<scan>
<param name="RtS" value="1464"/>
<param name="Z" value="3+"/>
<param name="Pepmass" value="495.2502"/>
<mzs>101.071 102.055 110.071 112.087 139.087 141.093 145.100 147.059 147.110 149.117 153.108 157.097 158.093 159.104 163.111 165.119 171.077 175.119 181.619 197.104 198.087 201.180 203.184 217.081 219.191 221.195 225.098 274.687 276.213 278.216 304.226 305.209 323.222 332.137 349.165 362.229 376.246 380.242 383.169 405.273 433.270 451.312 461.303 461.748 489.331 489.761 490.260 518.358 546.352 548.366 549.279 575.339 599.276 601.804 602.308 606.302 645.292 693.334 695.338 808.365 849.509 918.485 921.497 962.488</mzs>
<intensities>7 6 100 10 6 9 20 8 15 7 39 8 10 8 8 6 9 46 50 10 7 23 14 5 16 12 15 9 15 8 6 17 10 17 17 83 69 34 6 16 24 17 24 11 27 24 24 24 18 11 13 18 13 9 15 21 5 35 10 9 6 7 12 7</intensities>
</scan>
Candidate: (+304.21)-GVNTDSGSIC(+71.04)R (prob. 0.90)
Chemical formula: C52[13C]7H102N19[15N]O22S
Matched intensity: 26%
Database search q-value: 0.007
Precursor neutral mass: 1482.729 Da
Stretches of unproven order: S8-I9
Fragment assignments: [(112.087, "immonium R-NH3"), (158.093, "y1-NH3"), (175.119, "y1"), (332.137, "y2-NH3"), (349.165, "y2"), (362.229, "b1"), (461.303, "b2"), (549.279, "y4"), (575.339, "b3"), (606.302, "y5"), (693.334, "y6"), (808.365, "y7")]

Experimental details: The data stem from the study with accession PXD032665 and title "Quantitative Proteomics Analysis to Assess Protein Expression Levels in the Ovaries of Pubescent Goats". The sample material stems from Capra hircus. The sample: strain: Anhui white goat; material: ovary; itraq mix: prepubertal and pubertal ovaries. Proteins were cut into peptides with trypsin. MS used: Q Exactive HF.